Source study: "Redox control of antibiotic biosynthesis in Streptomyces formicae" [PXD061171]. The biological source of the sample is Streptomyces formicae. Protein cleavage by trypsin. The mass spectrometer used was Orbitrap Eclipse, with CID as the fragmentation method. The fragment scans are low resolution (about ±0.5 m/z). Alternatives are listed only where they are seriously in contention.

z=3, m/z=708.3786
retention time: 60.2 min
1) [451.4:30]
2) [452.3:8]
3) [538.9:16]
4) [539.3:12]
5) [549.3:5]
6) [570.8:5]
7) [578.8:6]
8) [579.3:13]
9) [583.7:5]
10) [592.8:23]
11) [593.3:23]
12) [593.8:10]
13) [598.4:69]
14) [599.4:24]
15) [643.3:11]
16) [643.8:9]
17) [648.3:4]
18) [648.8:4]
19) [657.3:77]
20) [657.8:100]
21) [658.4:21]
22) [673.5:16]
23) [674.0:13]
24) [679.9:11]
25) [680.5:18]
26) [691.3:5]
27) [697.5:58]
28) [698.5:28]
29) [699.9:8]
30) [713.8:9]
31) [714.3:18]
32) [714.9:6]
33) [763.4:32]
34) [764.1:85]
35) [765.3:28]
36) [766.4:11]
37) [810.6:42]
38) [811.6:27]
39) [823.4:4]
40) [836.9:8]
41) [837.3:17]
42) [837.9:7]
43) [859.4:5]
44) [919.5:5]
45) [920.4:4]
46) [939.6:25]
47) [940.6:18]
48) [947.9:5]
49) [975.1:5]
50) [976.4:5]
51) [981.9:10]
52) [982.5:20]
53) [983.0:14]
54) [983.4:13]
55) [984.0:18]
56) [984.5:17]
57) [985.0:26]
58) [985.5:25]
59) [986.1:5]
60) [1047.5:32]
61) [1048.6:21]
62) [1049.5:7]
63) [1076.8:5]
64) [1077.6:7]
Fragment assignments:
451.4  y1 +K[+304.2071]
598.4  y2 +F
697.5  y3 +V
810.6  y4 +I
939.6  y5 +E
1076.8  y6 +H
538.9  y6++
679.9  y9++ +PGQ
765.3  b4
919.5  b6 +PG
1047.5  b7 +Q
592.8  b8++ +H
657.3  b9++ +E
714.3  b10++ +I
763.4  b11++ +V
836.9  b12++ +F
648.3  b9-H2O++
452.3  y1 isotope
599.4  y2 isotope
698.5  y3 isotope
766.4  b4 isotope
811.6  y4 isotope
940.6  y5 isotope
1048.6  b7 isotope
Best candidate: [+304.2071]-GEC[+57.0215]NPGQHEIVFK[+304.2071]
Match confidence: almost certain, 99%
Molecular formula: C81[13C]14H149N21[15N]4O27S
Calculated mass: 2122.1127 Da
Precursor mass error: +0.6 ppm
Bond coverage: 8 of 12
Source protein: Glutamine synthetase family protein in hypothetical Actinobacterial gene cluster (KY5_1408c, A0A291Q4K0)
Protein positions: 208-220
Precursor neutral mass: 2122.114 Da